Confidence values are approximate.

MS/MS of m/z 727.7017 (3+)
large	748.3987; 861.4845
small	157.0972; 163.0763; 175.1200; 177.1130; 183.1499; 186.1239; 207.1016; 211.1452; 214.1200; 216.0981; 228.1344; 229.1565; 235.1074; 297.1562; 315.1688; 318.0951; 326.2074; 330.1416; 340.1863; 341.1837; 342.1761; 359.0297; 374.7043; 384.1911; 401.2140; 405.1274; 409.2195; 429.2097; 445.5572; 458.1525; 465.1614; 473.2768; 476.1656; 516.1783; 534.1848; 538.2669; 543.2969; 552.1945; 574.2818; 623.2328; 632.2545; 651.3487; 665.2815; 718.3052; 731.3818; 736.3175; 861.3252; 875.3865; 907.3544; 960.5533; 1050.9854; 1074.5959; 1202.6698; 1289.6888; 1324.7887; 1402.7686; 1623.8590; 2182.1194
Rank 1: [Carbamyl]-LASSDDFISQNVIPLEAYR
Certainty: 0.99
PTMs: carbamylation on the N-terminus
Chemical formula: C96H149N25O33
Calculated monoisotopic mass: 2180.0750 Da
Share of listed intensity explained: 85%
Bond coverage: 15 of 18
Protein: Zinc finger protein 644 (ZNF644, Q9H582)
Position in protein: 1111-1129
Taxon: Homo sapiens
Measured neutral mass: 2180.083 Da
Peaks accounted for: b1+ at 157.10 | y1+ at 175.12 | internal-IP-CO at 183.15 | internal-NV-CO at 186.12 | internal-IP at 211.15 | internal-NV at 214.12 | internal-SQ at 216.10 | b2+ at 228.13 | internal-AY at 235.11 | b3-H2O+ at 297.16 | b3+ at 315.17 | internal-SDD at 318.10 | internal-SQN at 330.14 | internal-PLE at 340.19 | internal-QNV at 342.18 | y6++ at 374.70 | b4-H2O+ at 384.19 | internal-SSDD at 405.13 | y3+ at 409.22 | internal-SQNV at 429.21 | internal-SDDF at 465.16 | y4+ at 538.27 | b6+ at 632.25 | y5+ at 651.35 | y6-NH3+ at 731.38 | y6+ at 748.40 | y7+ at 861.48 | y8+ at 960.55 | y9+ at 1074.60 | y10+ at 1202.67 | y11+ at 1289.69 | y12+ at 1402.77

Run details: The biological material was derived from Homo sapiens. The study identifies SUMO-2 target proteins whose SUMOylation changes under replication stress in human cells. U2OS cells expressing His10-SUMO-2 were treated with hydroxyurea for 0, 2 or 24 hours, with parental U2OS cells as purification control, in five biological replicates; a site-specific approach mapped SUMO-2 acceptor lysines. Digestion enzyme: trypsin. The data were collected using HCD fragmentation.